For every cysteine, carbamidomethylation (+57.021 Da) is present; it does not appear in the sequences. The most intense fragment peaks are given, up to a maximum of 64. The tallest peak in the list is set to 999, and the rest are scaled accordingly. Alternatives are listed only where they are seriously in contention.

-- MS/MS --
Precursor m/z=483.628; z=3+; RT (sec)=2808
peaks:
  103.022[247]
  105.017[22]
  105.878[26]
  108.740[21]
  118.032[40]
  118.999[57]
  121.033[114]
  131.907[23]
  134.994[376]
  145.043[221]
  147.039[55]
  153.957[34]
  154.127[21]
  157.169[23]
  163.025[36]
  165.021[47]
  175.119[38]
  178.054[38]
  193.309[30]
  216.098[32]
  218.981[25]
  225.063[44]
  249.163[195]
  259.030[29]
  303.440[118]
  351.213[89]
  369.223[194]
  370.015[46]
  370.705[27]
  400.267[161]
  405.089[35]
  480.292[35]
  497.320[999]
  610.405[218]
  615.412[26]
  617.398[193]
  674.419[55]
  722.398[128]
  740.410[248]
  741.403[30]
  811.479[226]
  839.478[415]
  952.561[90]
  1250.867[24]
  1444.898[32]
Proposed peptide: TNLRPASVLPPRK (prob. 0.99)
Elemental formula: C64H113N21O17
Bond coverage: 6 of 12
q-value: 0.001
Source protein: DNA helicase (Dvir\GJ10883, B4M466)
Residues: 145-157
Species: Drosophila virilis
Labelled peaks: 216.098 b2, 249.163 y4²⁺, 351.213 internal PPR, 370.705 b7²⁺, 400.267 y3, 480.292 y4-NH3, 497.320 y4, 610.405 y5, 617.398 y11²⁺, 674.419 y12²⁺, 722.398 b7-H2O, 740.410 b7, 811.479 a8, 839.478 b8, 952.561 b9

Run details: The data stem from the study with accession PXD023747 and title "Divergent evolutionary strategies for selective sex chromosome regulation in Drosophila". The sample material stems from Drosophila virilis. The study asks how the dosage compensation complex selects X-chromosome binding sites in Drosophila virilis compared with D. melanogaster. FLAG-tagged virilis MSL2 was affinity-purified and its interacting proteins identified by label-free mass spectrometry against FLAG-only control pull-downs, with 4 biological replicates each. The protein sample was treated with trypsin for digestion. Measured on Q Exactive HF (HCD).